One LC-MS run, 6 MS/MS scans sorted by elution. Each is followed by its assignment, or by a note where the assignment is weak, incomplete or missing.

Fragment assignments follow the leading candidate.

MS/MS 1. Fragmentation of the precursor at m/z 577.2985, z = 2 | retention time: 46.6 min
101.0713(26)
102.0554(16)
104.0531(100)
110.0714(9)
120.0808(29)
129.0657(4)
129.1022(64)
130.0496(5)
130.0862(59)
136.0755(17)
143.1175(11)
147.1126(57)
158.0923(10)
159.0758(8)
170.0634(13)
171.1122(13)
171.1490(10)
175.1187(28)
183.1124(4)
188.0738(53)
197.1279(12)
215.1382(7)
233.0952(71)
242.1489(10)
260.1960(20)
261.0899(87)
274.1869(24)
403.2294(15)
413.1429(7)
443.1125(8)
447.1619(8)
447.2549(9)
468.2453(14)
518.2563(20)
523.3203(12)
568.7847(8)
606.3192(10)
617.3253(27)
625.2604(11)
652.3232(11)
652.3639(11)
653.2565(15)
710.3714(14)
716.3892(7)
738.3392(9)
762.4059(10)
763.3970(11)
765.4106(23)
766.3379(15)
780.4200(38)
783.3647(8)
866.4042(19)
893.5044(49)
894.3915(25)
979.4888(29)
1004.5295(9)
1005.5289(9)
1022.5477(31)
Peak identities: 104.0531 is Imm-M, 261.0899 is b2+, 233.0952 is a2+, 129.1022 is y1-H2O+, 130.0862 is y1-NH3+, 147.1126 is y1+, 893.5044 is y7+, 780.4200 is y6+, 1022.5477 is y8+, 101.0713 is Imm-Q, 894.3915 is b7+, 260.1960 is y2+, 866.4042 is a7+, 102.0554 is Imm-E, 653.2565 is b5+, 766.3379 is b6+, 763.3970 is y6-NH3+, 652.3639 is y5+, 625.2604 is a5+, 762.4059 is y6-H2O+, 242.1489 is int. IQ, 1005.5289 is y8-NH3+, 447.2549 is y7++, 1004.5295 is y8-H2O+, 568.7847 is prec-NH3++
Top candidate: MEIQEIQLK and a sodium ion in place of a proton (+21.982 Da), position not fixed by the fragments, favoured, 75%; MELQEIQLK and a sodium ion in place of a proton (+21.982 Da), position not fixed by the fragments, outside chance, 15%
Mass alone cannot separate the I and L versions.

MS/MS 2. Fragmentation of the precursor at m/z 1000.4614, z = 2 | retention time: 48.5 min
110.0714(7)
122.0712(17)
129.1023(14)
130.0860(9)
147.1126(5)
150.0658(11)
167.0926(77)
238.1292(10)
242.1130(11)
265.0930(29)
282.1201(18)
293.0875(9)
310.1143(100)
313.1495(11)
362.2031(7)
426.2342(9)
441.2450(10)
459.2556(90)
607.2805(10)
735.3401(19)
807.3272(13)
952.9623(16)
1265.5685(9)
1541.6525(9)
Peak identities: 310.1143 is b2+, 459.2556 is y5+, 167.0926 is a1+, 735.3401 is b6+, 282.1201 is a2+, 129.1023 is y1-H2O+, 313.1495 is int. PGSA, 242.1130 is int. PGS, 441.2450 is y5-H2O+, 607.2805 is b5+, 1265.5685 is y12+, 130.0860 is y1-NH3+, 426.2342 is int. PSLQ, 1541.6525 is b13+, 110.0714 is Imm-H, 362.2031 is y4+, 147.1126 is y1+
Top candidate: H(cam)DPSLQPWSASYDPGSAK, outside chance, 20%; (cam)-HDPSLQPWSASYDPGSAK, outside chance, 20%
The doubt is over which residue is modified.

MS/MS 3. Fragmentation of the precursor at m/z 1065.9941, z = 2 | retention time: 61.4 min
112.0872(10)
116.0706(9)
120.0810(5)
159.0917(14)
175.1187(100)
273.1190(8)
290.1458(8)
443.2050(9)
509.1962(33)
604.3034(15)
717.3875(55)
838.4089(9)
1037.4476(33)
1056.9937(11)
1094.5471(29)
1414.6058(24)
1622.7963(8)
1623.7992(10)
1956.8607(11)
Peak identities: 175.1187 is y1+, 717.3875 is y6+, 509.1962 is b6+, 1037.4476 is b12+, 1094.5471 is y9+, 1414.6058 is b15+, 604.3034 is y5+, 1056.9937 is prec-H2O++, 1956.8607 is b20+, 112.0872 is Imm-R-NH3, 1623.7992 is y15+ isotope, 273.1190 is b4+, 1622.7963 is y15+, 290.1458 is y2+
Top candidate: GTGGVDTAAVADVYDISNIDR plus a sodium ion in place of a proton (+21.982 Da), site not determined, uncertain, 40%

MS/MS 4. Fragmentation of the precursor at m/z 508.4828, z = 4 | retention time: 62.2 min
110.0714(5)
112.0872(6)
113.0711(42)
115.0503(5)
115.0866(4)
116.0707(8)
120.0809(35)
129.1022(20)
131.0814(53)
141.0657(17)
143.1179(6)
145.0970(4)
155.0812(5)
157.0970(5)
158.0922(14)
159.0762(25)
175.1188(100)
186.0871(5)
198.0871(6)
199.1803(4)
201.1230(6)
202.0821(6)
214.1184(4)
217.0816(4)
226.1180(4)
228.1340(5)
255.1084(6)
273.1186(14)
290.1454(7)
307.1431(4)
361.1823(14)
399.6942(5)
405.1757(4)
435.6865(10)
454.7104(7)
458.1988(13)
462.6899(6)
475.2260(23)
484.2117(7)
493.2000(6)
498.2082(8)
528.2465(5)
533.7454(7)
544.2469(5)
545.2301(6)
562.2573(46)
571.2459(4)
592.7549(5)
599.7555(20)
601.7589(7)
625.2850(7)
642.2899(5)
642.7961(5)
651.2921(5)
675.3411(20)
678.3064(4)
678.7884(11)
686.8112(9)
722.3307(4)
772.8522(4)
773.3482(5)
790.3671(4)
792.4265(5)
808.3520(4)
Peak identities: 175.1188 is y1+, 131.0814 is a2+, 562.2573 is y5+, 120.0809 is Imm-F, 159.0762 is b2+, 475.2260 is y4+, 129.1022 is int. GV-CO, 675.3411 is y6+, 141.0657 is b2-H2O+, 361.1823 is y3+, 273.1186 is b4+, 158.0922 is y1-NH3+, 458.1988 is y4-NH3+, 686.8112 is y13++, 290.1454 is y2+, 601.7589 is y11++, 454.7104 is y18++++, 201.1230 is int. IS, 255.1084 is b4-H2O+, 112.0872 is Imm-R-NH3, 545.2301 is y5-NH3+, 198.0871 is b3-H2O+, 202.0821 is int. SN, 157.0970 is int. GV, 115.0503 is int. GG, 186.0871 is int. NA, 773.3482 is y15++ isotope, 592.7549 is y11-H2O++, 642.7961 is y12-H2O++ isotope, 544.2469 is y5-H2O+, 228.1340 is int. AVG, 651.2921 is y12++, 642.2899 is y12-H2O++, 772.8522 is y15++, 214.1184 is int. GGV, 722.3307 is y14++, 217.0816 is int. DT
Top candidate: GTGGVDTAAVGAVFDISNADR with a calcium ion in place of two protons (+37.947 Da) (unlocalised), probable, 90%

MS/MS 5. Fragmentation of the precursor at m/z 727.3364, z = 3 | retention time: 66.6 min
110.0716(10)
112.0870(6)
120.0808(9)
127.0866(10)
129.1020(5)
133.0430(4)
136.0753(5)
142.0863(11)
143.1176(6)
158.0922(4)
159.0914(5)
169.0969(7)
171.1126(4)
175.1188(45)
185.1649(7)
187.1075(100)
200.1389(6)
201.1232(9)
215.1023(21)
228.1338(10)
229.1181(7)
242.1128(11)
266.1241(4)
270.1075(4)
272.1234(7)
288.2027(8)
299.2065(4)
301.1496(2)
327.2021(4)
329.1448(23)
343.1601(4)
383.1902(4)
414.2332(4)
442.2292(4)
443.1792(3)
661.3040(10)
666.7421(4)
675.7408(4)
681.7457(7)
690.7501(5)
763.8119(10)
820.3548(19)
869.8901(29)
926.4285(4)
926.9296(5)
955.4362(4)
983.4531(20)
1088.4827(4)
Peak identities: none made
Top candidate: not identified

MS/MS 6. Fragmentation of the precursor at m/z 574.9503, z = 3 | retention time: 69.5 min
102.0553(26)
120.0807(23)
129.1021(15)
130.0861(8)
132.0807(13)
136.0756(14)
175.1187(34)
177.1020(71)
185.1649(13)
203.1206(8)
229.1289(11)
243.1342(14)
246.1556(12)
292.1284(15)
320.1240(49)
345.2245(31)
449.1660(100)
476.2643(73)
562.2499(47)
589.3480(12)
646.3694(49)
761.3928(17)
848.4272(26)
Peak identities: 449.1660 is b3+, 476.2643 is y4+, 177.1020 is a1+, 646.3694 is y6+, 320.1240 is b2+, 562.2499 is b4+, 175.1187 is y1+, 345.2245 is y3+, 848.4272 is y8+, 102.0553 is Imm-E, 120.0807 is Imm-F, 761.3928 is y7+, 292.1284 is a2+, 243.1342 is int. EI, 246.1556 is y2+, 589.3480 is y5+, 229.1289 is y2-NH3+
Top candidate: (cam)-FDEILEASDGIMVAR, favoured, 75%

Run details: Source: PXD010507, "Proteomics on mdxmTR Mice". Sample organism: Mus musculus. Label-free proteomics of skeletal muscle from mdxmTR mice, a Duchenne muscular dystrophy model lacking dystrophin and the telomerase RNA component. Muscle homogenised in ammonium bicarbonate, desalted, RapiGest denaturation, TCEP reduction, iodoacetamide alkylation, overnight trypsin digestion; nano-LC (Ultimate 3000, 120 min) on Q Exactive, DDA top-10, HCD NCE 30. The digestion used trypsin. Run on Q Exactive.